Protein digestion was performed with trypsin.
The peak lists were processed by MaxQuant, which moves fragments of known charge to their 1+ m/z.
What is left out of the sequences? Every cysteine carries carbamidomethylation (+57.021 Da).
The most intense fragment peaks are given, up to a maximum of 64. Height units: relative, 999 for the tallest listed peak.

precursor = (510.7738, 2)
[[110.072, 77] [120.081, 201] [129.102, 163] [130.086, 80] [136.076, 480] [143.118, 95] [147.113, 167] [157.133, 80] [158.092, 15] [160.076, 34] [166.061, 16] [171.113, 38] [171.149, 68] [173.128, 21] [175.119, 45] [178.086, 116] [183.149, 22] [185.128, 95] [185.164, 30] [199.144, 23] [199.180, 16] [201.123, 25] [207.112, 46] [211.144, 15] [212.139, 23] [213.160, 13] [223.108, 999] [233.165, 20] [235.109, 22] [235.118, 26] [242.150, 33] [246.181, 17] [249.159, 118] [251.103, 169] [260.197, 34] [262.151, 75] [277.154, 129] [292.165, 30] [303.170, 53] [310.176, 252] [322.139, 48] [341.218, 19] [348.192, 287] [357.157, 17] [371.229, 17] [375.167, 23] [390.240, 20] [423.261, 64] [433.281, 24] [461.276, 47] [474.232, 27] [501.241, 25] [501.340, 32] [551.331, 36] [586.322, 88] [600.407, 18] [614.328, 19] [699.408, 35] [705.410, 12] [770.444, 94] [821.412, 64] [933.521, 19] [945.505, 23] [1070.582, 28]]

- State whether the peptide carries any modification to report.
  No, none to report.

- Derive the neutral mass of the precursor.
  That works out to 1019.533 Da: (m/z − 1.00728) × 2.

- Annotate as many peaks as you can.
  {"147.113": "y1", "310.176": "y2", "423.261": "y3", "586.322": "y4", "699.408": "y5", "770.444": "y6", "251.103": "b2", "322.139": "b3", "129.102": "y1-18", "130.086": "y1-17", "292.165": "y2-18", "223.108": "a2", "157.133": "internal-AI-28", "185.128": "internal-AI", "207.112": "internal-YA-28", "235.109": "internal-YA", "249.159": "internal-IY-28", "277.154": "internal-IY", "348.192": "internal-YAI", "390.240": "internal-IYI", "461.276": "internal-AIYI", "136.076": "Y immonium"}

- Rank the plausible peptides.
  SYAIYIYK
Confidence in the match: 99%
Could also be: none

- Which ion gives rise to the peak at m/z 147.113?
  The ion y1 gives the peak at m/z 147.113; it corresponds to the last residue (K), charge 1+.

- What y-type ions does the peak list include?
  y1, y2, y3, y4, y5 and y6.

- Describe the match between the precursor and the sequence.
  The error is +0.3 ppm relative to the theoretical m/z of 510.7737.

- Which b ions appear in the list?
  b2 and b3.